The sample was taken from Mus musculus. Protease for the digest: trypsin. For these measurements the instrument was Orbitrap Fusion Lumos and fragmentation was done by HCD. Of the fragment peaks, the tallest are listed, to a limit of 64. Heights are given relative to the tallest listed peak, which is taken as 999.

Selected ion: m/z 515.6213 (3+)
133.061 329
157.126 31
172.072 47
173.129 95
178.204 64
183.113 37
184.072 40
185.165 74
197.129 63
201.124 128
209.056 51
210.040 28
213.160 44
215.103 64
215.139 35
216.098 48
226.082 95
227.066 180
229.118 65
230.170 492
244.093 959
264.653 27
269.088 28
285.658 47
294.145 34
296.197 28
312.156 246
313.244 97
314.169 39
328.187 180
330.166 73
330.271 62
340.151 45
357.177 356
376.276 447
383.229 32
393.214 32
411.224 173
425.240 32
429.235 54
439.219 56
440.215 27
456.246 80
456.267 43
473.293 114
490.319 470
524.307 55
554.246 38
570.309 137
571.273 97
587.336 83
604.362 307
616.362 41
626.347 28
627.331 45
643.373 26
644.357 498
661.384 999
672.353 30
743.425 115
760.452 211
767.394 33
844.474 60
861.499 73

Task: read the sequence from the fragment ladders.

With m/z 515.6213 and charge 3+, the precursor has a neutral mass of 1543.842 Da.

For the y series, read from the C-terminus and start from water plus a proton (19.018):
y1 376.276: +357.258 = K(+229.16)
y2 490.319: +114.043 = N
y3 604.362: +114.043 = N
y4 661.384: +57.022 = G
y5 760.452: +99.068 = V
y6 861.499: +101.047 = T
Difference between MH+ and the last y ion: 683.35 = residues left unassigned

b series, N-terminal end first, starting from the mass of a proton (1.007):
b2 244.093: +243.086 = a gap that could be D + Q, or E + N, or G + W
b3 357.177: +113.084 = L/I
b4 456.246: +99.069 = V
b5 571.273: +115.027 = D

The complement of y 861.499 lies 113.08 from b 571.273: L/I

That gives [gap 243.086]LVDLTVGNNK(tmt); these steps do not settle the rest. Read L as L or I.

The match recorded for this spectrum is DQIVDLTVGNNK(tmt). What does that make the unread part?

The gap of 243.086 is DQ, calculated 243.086.
The peptide's calculated mass is 1543.841 Da.

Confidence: confident, 99%
Matched peaks: 376.276 -> y1, 490.319 -> y2, 604.362 -> y3, 661.384 -> y4, 760.452 -> y5, 861.499 -> y6, 244.093 -> b2, 357.177 -> b3, 456.246 -> b4, 571.273 -> b5, 473.293 -> y2-NH3, 587.336 -> y3-NH3, 643.373 -> y4-H2O, 644.357 -> y4-NH3, 743.425 -> y5-NH3, 844.474 -> y6-NH3, 226.082 -> b2-H2O, 227.066 -> b2-NH3, 340.151 -> b3-NH3, 439.219 -> b4-NH3, 554.246 -> b5-NH3, 767.394 -> b7-H2O, 216.098 -> a2, 172.072 -> int. GN, 173.129 -> int. TV-CO, 183.113 -> int. TV-H2O, 185.165 -> int. IV-CO, 197.129 -> int. LT-H2O, 201.124 -> int. TV, 213.160 -> int. IV, 215.103 -> int. VD, 215.139 -> int. LT, 229.118 -> int. DL, 312.156 -> int. DLT-H2O, 328.187 -> int. IVD, 330.166 -> int. DLT, 429.235 -> int. VDLT, 230.170 -> whole tag